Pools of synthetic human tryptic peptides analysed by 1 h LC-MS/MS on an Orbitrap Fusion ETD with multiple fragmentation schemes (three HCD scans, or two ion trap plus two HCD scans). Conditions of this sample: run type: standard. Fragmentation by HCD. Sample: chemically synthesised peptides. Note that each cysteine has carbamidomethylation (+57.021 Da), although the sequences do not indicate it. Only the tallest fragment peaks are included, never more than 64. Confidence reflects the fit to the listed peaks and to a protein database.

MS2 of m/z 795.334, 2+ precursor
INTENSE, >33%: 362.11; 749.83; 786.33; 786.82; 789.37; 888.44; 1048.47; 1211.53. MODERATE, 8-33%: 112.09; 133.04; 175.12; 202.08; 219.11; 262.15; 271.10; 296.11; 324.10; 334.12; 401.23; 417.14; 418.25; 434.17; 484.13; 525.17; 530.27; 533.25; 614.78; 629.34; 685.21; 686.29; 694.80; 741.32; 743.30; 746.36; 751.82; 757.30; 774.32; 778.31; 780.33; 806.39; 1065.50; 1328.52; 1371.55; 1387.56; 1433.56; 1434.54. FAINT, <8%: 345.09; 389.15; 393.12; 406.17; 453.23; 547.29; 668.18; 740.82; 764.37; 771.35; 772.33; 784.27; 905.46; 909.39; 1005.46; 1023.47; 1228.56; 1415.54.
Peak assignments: 175.12 is y1, 262.15 is y2, 418.25 is y3, 547.29 is y4, 806.39 is y6, 905.46 is y7, 453.23 is y7^2+, 1065.50 is y8, 533.25 is y8^2+, 1228.56 is y9, 614.78 is y9^2+, 694.80 is y10^2+, 751.82 is y11^2+, 202.08 is b2, 362.11 is b3, 525.17 is b4, 685.21 is b5, 784.27 is b6, 1328.52 is b10, 1415.54 is b11, 401.23 is y3-NH3, 530.27 is y4-NH3, 629.34 is y5-NH3, 789.37 is y6-NH3, 888.44 is y7-NH3, 1048.47 is y8-NH3, 1211.53 is y9-NH3, 1371.55 is y10-NH3, 743.30 is y11-NH3^2+, 345.09 is b3-NH3, 668.18 is b5-NH3, 334.12 is a3, 1387.56 is a11, 786.33 is parent-H2O^2+, 786.82 is parent-NH3^2+, 296.11 is int CY-CO, 324.10 is int CY, 389.15 is int CVE, 484.13 is int CYC, 112.09 is Imm-R-NH3, 133.04 is Imm-C(cam)
Top hit: SNCYCVCVERSR 0.99
PTMs: only the fixed ones
Elemental formula: C61H100N22O22S3
Calculated monoisotopic mass: 1588.6545 Da
Explained intensity: 73%
Measured neutral mass: 1588.653 Da
Residues whose order the peaks leave open: C7-V8